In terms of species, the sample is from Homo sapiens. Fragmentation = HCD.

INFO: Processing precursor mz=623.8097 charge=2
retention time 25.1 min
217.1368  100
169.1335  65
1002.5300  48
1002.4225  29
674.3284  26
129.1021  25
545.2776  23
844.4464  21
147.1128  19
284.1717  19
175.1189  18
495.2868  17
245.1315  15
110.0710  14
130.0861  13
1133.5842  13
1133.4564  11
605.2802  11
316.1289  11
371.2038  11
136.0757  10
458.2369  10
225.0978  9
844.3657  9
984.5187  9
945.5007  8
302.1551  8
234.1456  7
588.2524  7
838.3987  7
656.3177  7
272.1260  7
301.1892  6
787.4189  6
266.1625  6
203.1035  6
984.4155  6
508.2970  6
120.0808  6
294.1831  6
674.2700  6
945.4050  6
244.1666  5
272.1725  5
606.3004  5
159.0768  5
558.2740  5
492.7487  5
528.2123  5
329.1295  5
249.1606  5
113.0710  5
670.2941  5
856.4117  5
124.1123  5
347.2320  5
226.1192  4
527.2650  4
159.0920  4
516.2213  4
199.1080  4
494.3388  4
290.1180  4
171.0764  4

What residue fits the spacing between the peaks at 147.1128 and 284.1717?
The interval measures 137.0589 and matches histidine (H), residue mass 137.0589.

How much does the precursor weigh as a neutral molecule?
Result 1245.605 Da; calc: (m/z − 1.00728) × 2.

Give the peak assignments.
- y1, 147.1128
- y2, 284.1717
- y3, 371.2038
- y4, 458.2369
- b2, 245.1315
- b3, 302.1551
- y1-H2O, 129.1021
- y1-NH3, 130.0861
- y2-H2O, 266.1625
- a2, 217.1368
- internal MGT, 290.1180
- immonium H, 110.0710

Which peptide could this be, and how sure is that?
IMGTGIESSSHK
How sure: 99%
Other candidates: nothing close

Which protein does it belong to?
Delta(24)-sterol reductase (DHCR24, Q15392), residues 168 to 179.

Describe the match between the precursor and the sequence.
The error is +2.0 ppm relative to the theoretical m/z of 623.8084.